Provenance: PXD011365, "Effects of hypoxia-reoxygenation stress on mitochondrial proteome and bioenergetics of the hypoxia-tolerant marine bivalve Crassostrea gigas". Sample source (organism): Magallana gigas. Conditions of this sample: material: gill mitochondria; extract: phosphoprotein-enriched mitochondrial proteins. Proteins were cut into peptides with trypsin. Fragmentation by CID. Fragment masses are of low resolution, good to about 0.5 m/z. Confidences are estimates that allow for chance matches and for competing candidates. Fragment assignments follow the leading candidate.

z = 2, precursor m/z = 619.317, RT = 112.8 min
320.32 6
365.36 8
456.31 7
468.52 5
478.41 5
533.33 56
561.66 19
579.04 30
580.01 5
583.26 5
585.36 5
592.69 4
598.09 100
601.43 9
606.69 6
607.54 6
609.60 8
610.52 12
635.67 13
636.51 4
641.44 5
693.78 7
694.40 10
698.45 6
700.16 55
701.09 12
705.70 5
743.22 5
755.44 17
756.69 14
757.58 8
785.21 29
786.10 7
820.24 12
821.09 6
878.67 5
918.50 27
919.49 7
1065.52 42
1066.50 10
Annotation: 365.36 = y3 +FAK | 478.41 = y4 +L | 641.44 = y5 +Y | 755.44 = y6 +N | 918.50 = y7 +Y | 1065.52 = y8 +F | 533.33 = y8++ | 320.32 = b3 +TAF | 743.22 = b6-NH3 | 610.52 = precursor-H2O++ | 919.49 = y7 iso1 | 1066.50 = y8 iso1
Interpretation: TAFYNYLFAK (almost certain)
PTMs: none
Calculated monoisotopic mass: 1236.6179 Da
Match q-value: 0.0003
Order not fixed by the main ion series: T1-A2, F8-K10